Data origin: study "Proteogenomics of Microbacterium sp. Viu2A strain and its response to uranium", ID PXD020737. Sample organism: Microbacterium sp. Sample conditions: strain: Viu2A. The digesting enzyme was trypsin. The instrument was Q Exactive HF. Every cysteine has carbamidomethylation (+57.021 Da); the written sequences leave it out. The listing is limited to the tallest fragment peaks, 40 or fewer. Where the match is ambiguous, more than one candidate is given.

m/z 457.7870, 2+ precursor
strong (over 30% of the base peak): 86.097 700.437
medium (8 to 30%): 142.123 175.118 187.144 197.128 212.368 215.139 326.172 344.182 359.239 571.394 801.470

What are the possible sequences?
1. ITELVAIR [very strong]

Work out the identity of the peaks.
86.097 → L/I immonium
700.437 → y6
571.394 → y5
359.239 → y3
187.144 → a2
197.128 → b2-18
215.139 → b2
175.118 → y1
326.172 → b3-18
344.182 → b3

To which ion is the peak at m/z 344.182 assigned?
m/z 344.182 is due to b3, that is, the first 3 residues (ITE), charge 1+.